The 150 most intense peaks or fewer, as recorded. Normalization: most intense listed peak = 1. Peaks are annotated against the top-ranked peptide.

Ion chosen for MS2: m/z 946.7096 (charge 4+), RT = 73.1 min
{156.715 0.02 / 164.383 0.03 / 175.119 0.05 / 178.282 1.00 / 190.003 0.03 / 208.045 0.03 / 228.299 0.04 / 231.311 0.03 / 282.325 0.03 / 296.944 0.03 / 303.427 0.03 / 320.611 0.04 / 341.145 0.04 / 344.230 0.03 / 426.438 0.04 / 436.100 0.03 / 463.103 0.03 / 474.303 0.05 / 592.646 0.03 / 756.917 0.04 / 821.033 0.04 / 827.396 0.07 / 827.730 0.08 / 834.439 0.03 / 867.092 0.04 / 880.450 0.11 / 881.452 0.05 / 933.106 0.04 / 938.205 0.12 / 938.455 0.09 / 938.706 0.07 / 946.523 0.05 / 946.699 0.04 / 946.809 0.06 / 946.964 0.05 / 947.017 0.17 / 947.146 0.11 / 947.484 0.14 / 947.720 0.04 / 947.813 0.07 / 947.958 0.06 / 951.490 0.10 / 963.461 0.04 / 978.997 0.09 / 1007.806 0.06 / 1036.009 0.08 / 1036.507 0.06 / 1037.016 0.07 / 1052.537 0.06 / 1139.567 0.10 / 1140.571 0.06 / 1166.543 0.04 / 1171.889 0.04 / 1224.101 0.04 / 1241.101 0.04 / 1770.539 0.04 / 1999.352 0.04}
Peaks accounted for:
ion	m/z
y1	175.119
y4	474.303
y7	880.450
y7 iso1	881.452
y8	951.490
b18++	1036.009
b18++ iso1	1036.507
b18++ iso2	1037.016
y9	1052.537
y10	1139.567
y10 iso1	1140.571
Likeliest peptide: ITEQEMEGVPHHLIDILDPQDSFSTADYQSLVR - 60%; alternatively other - 40%
Neutral mass: 3782.809 Da

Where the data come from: The sample comes from Bacillus subtilis subsp. subtilis str. 168. Sample details: strain: 168; material: cells, soluble proteome; treatment: in-cell crosslinking with DSSO; extract: crosslinked peptides enriched by cation exchange and size exclusion chromatography. Protease: trypsin. Acquired on Orbitrap Fusion Lumos.